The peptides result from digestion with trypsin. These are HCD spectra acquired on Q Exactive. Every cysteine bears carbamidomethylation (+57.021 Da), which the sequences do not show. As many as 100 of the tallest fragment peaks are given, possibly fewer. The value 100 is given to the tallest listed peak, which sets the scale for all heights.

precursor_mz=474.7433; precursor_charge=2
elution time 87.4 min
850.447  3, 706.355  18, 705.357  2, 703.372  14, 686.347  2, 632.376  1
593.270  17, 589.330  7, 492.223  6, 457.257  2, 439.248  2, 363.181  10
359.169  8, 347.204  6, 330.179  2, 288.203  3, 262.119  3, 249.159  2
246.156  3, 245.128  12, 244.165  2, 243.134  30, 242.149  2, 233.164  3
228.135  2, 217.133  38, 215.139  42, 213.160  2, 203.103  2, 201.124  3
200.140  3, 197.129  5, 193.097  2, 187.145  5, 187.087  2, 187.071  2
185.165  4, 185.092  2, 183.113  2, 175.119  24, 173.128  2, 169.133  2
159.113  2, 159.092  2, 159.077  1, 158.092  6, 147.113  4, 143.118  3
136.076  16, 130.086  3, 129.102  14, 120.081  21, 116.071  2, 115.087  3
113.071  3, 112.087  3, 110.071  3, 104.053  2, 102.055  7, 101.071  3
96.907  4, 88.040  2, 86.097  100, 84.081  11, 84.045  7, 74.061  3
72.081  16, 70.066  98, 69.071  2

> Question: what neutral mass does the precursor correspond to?
947.472 Da, calculated as (m/z − 1.00728) × 2.

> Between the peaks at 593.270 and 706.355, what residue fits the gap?
The step is 113.085; leucine or isoleucine (L/I) has residue mass 113.084 and matches it.

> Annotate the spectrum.
y1 = 175.119 | y3 = 363.181 | y4 = 492.223 | y5 = 593.270 | y6 = 706.355 | b2 = 243.134 | y1-NH3 = 158.092 | a2 = 215.139 | int(EG-CO) = 159.077 | int(EG) = 187.071 | immonium T = 74.061 | immonium E-H2O = 84.045 | immonium L/I = 86.097 | immonium E = 102.055 | immonium M = 104.053 | immonium R-NH3 = 112.087

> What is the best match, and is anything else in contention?
LEITEGMR
P(correct): 0.99

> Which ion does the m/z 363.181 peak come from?
The peak at m/z 363.181 comes from y3, that is, the last 3 residues (GMR), charge 1+.

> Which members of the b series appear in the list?
b2.

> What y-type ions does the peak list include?
y1, y3, y4, y5 and y6.

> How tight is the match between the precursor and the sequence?
Calculated m/z 474.7446 implies an error of -2.7 ppm.